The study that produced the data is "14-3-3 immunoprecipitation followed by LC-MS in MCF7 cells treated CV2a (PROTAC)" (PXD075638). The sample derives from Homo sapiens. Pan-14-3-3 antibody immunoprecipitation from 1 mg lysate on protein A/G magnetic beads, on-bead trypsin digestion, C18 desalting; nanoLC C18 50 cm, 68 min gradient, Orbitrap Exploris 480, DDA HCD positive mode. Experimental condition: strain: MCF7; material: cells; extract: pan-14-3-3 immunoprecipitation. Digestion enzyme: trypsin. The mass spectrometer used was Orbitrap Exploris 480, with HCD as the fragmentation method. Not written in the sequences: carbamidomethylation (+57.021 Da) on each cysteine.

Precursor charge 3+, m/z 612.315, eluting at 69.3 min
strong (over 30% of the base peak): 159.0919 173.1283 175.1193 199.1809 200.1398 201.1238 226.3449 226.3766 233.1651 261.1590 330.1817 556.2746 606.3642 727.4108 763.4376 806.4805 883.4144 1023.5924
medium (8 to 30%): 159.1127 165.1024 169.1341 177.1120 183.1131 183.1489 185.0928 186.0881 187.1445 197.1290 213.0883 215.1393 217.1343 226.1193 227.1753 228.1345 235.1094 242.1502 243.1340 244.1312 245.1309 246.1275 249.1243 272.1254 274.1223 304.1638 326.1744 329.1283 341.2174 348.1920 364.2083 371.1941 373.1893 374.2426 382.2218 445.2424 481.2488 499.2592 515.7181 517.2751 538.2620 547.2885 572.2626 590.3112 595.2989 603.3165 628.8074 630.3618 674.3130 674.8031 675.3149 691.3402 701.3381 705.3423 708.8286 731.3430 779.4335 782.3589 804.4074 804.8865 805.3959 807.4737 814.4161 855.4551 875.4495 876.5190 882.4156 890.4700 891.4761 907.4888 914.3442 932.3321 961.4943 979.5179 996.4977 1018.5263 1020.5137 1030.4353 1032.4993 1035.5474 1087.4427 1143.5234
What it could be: {"PSSVGQPFQGAYLEINK": "fairly confident, 90%"}
Elemental formula: C83H127N21O26 | Theoretical neutral mass: 1833.9261 Da | Explained intensity: 13% | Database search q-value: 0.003 | Organism: Homo sapiens | Specificity: one end was not made by the enzyme | Residues the ladder does not order: P1-S2, G5-Q6, P7-F8, G10-A11, Y12-E14, N16-K17
Peak assignments: 185.0928 [b2]; 244.1312 [a3]; 261.1590 [y2]; 272.1254 [b3]; 371.1941 [b4]; 374.2426 [y3]; 445.2424 [y8-18^2+]; 538.2620 [b6-18]; 556.2746 [b6]; 779.4335 [y6]; 890.4700 [y8-17]; 891.4761 [y8-17 13C]; 907.4888 [y8]; 1018.5263 [y9-17]; 1035.5474 [y9]